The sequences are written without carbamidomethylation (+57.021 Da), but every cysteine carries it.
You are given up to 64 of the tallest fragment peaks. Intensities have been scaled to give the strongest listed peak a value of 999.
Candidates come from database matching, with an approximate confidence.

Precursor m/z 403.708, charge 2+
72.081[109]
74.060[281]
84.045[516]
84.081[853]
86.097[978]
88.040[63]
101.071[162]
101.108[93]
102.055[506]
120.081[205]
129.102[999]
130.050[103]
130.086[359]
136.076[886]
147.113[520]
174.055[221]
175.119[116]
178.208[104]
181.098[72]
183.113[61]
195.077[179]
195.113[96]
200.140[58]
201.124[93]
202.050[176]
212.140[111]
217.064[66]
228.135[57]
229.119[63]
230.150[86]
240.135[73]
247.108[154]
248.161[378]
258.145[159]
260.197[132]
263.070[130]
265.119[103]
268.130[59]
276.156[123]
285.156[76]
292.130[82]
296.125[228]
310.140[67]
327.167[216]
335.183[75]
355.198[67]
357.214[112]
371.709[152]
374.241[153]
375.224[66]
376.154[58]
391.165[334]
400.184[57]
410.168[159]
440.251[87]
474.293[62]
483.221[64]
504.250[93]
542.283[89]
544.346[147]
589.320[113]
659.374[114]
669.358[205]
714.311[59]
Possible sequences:
* M(+15.99)DGLNIK (0.99)
Modified residues: oxidation on M1
Formula: C33H59N9O12S
Calculated mass: 805.4004 Da
Bonds covered: 5 of 6
Identified fragments: y1-H2O+ at 129.10, immonium L/I at 86.10, immonium K-NH3 at 84.08, y1+ at 147.11, y1-NH3+ at 130.09, y3+ at 374.24, prec-CH4SO++ at 371.71, y5+ at 544.35, y2+ at 260.20, b2+ at 263.07, y6+ at 659.37, y3-NH3+ at 357.21, immonium K at 101.11, internal GLN at 285.16, b5-CH4SO+ at 483.22, immonium D at 88.04, internal DGLN at 400.18

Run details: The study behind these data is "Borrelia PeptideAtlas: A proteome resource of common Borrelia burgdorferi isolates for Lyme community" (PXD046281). The biological source of the sample is Borreliella burgdorferi. Conditions of this sample: run type: fraction series; strain: B31-5A4; extract: total proteome, high pH reversed-phase fractionation; fraction: fraction 11.